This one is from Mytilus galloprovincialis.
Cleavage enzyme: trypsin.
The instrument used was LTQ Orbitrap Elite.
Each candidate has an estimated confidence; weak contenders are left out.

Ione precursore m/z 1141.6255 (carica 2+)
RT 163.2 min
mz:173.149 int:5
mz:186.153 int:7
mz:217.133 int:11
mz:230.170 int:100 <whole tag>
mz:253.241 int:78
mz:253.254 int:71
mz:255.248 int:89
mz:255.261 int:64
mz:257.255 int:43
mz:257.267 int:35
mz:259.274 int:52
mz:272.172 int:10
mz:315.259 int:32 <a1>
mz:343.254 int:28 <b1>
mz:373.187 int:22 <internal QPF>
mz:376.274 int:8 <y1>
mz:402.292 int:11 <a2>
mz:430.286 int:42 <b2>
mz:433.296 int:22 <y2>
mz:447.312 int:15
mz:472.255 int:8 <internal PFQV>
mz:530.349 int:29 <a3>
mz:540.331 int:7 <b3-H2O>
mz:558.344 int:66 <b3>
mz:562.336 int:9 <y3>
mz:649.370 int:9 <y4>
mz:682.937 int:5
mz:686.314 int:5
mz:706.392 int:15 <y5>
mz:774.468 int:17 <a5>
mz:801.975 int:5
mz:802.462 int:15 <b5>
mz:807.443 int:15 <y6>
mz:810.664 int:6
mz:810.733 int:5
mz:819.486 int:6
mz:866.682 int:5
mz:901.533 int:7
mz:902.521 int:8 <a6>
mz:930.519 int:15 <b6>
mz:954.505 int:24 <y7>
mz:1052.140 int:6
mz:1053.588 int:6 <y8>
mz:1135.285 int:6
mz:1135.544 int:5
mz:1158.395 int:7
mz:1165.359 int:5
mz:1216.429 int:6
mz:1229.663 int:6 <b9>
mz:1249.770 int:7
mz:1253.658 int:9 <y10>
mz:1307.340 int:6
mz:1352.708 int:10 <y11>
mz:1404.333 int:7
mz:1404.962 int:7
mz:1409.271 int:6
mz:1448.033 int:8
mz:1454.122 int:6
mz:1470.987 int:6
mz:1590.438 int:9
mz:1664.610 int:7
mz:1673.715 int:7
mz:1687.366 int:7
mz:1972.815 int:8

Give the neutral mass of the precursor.
That works out to 2281.236 Da: (m/z − 1.00728) × 2.

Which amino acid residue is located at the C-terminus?
Lysine [K].

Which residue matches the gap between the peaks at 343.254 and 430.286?
The gap comes to 87.032. The residue that fits is serine (S), residue mass 87.032.

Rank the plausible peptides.
(+229.16)-LSQPFQVAEVFTGSEGK(+229.16)
P(correct): 99%

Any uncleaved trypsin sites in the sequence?
It has none.

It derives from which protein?
ATP synthase subunit beta (MGAL_10B034457, A0A8B6H7T7), residues 490 to 506; the same sequence is also encoded elsewhere (other genes: 1).